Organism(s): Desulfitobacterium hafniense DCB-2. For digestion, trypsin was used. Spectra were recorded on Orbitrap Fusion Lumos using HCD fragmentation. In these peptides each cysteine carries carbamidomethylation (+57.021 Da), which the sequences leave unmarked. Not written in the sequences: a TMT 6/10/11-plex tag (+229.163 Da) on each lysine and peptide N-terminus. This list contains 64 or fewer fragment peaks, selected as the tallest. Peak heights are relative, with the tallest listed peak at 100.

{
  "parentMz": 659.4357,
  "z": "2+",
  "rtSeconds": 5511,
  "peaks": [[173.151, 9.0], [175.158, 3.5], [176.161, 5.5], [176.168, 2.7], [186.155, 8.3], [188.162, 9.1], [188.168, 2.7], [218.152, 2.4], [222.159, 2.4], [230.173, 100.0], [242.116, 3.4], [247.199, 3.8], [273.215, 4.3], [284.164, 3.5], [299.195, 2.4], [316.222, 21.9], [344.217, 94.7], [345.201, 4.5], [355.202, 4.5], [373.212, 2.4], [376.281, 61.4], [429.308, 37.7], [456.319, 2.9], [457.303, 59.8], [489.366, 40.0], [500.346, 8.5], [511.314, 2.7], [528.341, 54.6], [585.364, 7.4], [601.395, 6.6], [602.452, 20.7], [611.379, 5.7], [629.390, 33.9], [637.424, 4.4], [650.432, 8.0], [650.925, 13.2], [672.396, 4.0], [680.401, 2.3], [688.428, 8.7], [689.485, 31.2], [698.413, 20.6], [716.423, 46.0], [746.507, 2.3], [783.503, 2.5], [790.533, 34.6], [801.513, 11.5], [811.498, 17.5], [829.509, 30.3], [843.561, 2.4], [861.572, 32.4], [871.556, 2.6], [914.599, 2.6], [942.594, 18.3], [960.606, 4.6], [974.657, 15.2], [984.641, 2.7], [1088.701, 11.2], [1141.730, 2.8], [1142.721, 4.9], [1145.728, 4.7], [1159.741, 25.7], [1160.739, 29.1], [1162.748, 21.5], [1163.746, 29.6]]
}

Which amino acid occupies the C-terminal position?
K, lysine.

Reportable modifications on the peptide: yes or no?
No modification to report.

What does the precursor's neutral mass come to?
In daltons, 1316.857, from (m/z − 1.00728) × 2.

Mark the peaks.
y1 +K 376.281
y2 +L 489.366
y3 +L 602.452
y4 +S 689.485
y5 +T 790.533
y6 +A 861.572
y7 +L 974.657
b1 +N 344.217
b2 +L 457.303
b3 +A 528.341
b4 +T 629.390
b5 +S 716.423
b6 +L 829.509
b7 +L 942.594
y6-18 843.561
b3-17 511.314
b4-18 611.379
b5-18 698.413
b6-18 811.498
a1 316.222
a2 429.308
a3 500.346
a4 601.395
a5 688.428
a6 801.513
a7 914.599
precursor-18^2 650.432
precursor-17^2 650.925
int(LATS) 373.212
whole tag 230.173

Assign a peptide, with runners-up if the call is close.
NLATSLLK - 0.99

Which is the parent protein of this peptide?
Large ribosomal subunit protein bL17 (rplQ, B8G1Z5), residues 19 to 26.

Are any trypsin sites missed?
Missed cleavages: none.